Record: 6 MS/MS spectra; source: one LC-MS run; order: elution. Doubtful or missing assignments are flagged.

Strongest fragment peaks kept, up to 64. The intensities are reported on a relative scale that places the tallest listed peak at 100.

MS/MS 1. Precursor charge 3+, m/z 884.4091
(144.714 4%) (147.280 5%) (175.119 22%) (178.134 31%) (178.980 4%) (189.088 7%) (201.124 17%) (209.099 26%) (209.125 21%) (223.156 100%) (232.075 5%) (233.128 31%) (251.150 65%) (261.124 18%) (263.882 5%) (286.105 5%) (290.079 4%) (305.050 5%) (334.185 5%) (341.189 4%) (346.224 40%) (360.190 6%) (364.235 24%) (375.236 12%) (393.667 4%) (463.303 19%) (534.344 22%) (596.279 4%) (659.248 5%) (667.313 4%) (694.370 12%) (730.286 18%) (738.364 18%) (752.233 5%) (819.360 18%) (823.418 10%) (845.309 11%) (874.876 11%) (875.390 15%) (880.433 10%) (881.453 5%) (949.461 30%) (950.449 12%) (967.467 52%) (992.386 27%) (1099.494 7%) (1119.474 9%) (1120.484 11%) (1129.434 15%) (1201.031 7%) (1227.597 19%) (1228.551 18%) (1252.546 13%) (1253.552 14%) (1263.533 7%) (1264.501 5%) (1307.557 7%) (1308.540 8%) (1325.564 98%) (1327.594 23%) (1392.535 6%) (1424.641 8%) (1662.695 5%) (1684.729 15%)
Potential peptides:
#1 HIIVAC[+57.0215]EGSPYVPVHFDASVEDST with a sodium ion in place of a proton (+21.982 Da); the site is not settled	90%
Protein's organism: Homo sapiens | Measured neutral mass: 2650.205 Da
Fragment annotation:
189.088,y(2)-H2O
223.156,a(2)
232.075,internal AC[+57.0215]
233.128,internal PY-CO
251.150,b(2)
261.124,internal PY
290.079,internal C[+57.0215]E
334.185,internal PVH
346.224,b(3)-H2O
360.190,internal PYV
364.235,b(3)
463.303,b(4)
534.344,b(5)
596.279,internal PVHFD
659.248,y(6)
694.370,b(6)
730.286,y(7)
823.418,b(7)
845.309,y(8)
880.433,b(8)
949.461,b(9)-H2O
967.467,b(9)
992.386,y(9)
1129.434,y(10)
1201.031,y(22)++
1227.597,b(11)
1307.557,y(12)-H2O
1325.564,y(12)
1424.641,y(13)
1684.729,y(15)

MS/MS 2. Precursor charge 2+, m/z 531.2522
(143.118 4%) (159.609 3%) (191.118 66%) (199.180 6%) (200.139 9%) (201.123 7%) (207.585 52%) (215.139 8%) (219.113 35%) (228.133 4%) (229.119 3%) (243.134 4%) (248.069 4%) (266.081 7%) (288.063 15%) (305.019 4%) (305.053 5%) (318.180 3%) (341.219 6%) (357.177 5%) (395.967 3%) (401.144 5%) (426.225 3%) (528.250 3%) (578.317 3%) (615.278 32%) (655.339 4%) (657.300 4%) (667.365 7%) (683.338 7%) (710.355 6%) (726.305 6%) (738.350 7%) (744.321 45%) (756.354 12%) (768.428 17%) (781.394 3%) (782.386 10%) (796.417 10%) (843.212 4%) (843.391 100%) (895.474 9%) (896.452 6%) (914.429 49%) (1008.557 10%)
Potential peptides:
#1 FAVETLIC[+57.0215]S, carrying a sodium ion in place of a proton (+21.982 Da) at an undetermined site	90%
Measured neutral mass: 1060.490 Da
Fragment annotation:
191.118,a(2)
215.139,internal TL
219.113,b(2)
248.069,y(2)-H2O
266.081,y(2)
318.180,b(3)
655.339,a(6)
683.338,b(6)
726.305,y(6)-H2O
744.321,y(6)
768.428,a(7)
796.417,b(7)
843.391,y(7)
914.429,y(8)

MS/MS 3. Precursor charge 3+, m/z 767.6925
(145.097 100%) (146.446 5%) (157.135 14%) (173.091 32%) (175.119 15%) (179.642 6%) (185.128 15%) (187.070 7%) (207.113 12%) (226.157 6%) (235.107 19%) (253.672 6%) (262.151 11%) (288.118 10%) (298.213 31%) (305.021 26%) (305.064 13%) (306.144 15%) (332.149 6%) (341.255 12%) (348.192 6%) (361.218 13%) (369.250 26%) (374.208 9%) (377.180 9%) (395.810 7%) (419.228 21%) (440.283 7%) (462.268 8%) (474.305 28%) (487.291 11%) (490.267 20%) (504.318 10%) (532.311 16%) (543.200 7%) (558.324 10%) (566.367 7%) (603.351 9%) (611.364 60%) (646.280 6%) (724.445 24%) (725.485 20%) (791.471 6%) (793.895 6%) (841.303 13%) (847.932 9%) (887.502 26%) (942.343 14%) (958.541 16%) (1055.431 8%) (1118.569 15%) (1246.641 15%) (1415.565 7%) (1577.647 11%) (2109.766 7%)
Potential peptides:
#1 TADGDFPDTIQC[+57.0215]AYIHLVSR plus a sodium ion in place of a proton (+21.982 Da), site not determined	90%
Protein's organism: Homo sapiens | Measured neutral mass: 2300.056 Da
Fragment annotation:
145.097,a(2)
173.091,b(2)
175.119,y(1)
187.070,internal AD
207.113,internal AY-CO
235.107,internal AY
262.151,y(2)
288.118,b(3)
348.192,internal AYI
361.218,y(3)
474.305,y(4)
611.364,y(5)
724.445,y(6)
841.303,b(8)
847.932,y(14)++
887.502,y(7)
942.343,b(9)
958.541,y(8)
1055.431,b(10)
1118.569,y(9)
1246.641,y(10)
1577.647,b(14)

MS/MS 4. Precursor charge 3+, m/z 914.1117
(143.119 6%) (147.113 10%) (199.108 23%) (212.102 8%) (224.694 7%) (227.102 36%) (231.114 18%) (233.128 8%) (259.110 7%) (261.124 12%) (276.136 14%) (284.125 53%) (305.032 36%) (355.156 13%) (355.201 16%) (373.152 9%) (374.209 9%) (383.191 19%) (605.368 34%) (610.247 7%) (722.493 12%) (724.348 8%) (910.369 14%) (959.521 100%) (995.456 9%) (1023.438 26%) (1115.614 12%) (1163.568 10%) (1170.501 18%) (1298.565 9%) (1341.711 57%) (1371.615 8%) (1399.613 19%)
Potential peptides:
#1 GAGPESEPYIFQTPEGVPEQPTFLK + a sodium ion in place of a proton (+21.982 Da) (site open)	40%
Measured neutral mass: 2739.313 Da
Fragment annotation:
147.113,y(1)
199.108,internal TP
227.102,internal EP
233.128,internal PY-CO
261.124,internal PY
276.136,internal FQ
284.125,internal PEG
374.209,internal PYI
383.191,internal PEGV
605.368,y(5)
910.369,b(9)
959.521,y(8)
1023.438,b(10)
1115.614,y(10)
1170.501,b(11)
1298.565,b(12)
1341.711,y(12)
1371.615,a(13)
1399.613,b(13)

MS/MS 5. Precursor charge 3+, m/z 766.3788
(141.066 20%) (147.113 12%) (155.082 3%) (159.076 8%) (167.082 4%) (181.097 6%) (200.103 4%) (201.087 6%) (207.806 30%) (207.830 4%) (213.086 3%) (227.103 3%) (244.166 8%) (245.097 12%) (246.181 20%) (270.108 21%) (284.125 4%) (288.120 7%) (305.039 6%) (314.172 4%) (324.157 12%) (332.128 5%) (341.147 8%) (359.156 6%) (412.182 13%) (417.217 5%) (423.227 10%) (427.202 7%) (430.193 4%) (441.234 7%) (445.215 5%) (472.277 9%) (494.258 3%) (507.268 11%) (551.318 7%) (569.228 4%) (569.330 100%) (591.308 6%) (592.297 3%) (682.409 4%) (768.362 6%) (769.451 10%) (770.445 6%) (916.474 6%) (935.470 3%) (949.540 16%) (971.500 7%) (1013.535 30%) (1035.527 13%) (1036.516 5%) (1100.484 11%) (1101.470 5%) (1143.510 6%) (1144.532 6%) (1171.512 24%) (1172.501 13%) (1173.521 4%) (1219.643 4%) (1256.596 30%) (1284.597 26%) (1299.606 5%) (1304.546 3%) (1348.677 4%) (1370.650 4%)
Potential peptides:
#1 GTEAAGAMFLEAIPM[+15.9949]SIPPEVK plus a sodium ion in place of a proton (+21.982 Da), site not determined	90%
Protein's organism: Homo sapiens | Measured neutral mass: 2296.115 Da
Fragment annotation:
141.066,b(2)-H2O
147.113,y(1)
159.076,b(2)
200.103,internal AAG
201.087,internal EA
227.103,internal PE
245.097,internal PM[+15.9949]
246.181,y(2)
270.108,b(3)-H2O
288.120,b(3)
324.157,internal PPE
332.128,internal PM[+15.9949]S
341.147,b(4)-H2O
359.156,b(4)
412.182,b(5)-H2O
423.227,internal PPEV
430.193,b(5)
445.215,internal IPM[+15.9949]S
472.277,y(4)
507.268,y(9)++
551.318,y(5)-H2O
569.330,y(5)
682.409,y(6)
769.451,y(7)
916.474,y(8)
949.540,y(9)-CH4SO
1013.535,y(9)
1100.484,b(11)
1143.510,a(12)
1171.512,b(12)
1256.596,a(13)
1284.597,b(13)
1348.677,y(12)

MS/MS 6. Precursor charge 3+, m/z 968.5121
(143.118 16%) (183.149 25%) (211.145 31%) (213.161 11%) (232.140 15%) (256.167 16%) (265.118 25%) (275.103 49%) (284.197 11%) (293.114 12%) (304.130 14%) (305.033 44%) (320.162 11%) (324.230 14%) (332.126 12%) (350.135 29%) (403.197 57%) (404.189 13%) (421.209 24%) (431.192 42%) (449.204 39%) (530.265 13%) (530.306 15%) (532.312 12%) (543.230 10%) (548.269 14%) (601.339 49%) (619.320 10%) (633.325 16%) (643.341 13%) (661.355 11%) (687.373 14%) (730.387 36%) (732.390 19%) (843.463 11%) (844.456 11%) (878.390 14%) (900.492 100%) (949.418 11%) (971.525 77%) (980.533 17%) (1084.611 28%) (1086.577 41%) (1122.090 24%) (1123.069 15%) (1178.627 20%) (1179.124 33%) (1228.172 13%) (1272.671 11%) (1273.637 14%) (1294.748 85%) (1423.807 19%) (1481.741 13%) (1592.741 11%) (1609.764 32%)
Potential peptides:
#1 EYGVVLAPDGSTVAVEPLLAGLEAGLQGR with a sodium ion in place of a proton (+21.982 Da) (unlocalised)	90%
Protein's organism: Homo sapiens | Measured neutral mass: 2902.514 Da
Fragment annotation:
183.149,internal PL-CO
211.145,internal PL
213.161,internal VL
232.140,y(2)
256.167,internal GVV
265.118,a(2)
275.103,b(2)-H2O
284.197,internal VLA
293.114,b(2)
320.162,internal YGV
324.230,internal PLL
332.126,b(3)-H2O
350.135,b(3)
421.209,a(4)
431.192,b(4)-H2O
449.204,b(4)
530.265,b(5)-H2O
530.306,y(5)
548.269,b(5)
601.339,y(6)
643.341,b(6)-H2O
661.355,b(6)
730.387,y(7)
732.390,b(7)
843.463,y(8)
900.492,y(9)
971.525,y(10)
1084.611,y(11)
1086.577,y(22)++
1122.090,y(23)++
1178.627,y(24)++
1179.124,y(24)++ isotope
1228.172,y(25)++
1294.748,y(13)
1423.807,y(14)
1609.764,b(16)

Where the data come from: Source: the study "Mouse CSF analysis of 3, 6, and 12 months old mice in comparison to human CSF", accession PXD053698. Organisms in this study: Homo sapiens and Mus musculus. The study develops an improved cisterna magna sampling method that yields larger volumes of blood-free cerebrospinal fluid from individual mice. Mouse CSF from wild-type mice at 3, 6 and 12 months, including repeated sampling of the same mice, was profiled by label-free proteomics and compared with human CSF from subjects without neurological disease. Peptides were produced with trypsin as the protease. Setup: Q Exactive, HCD.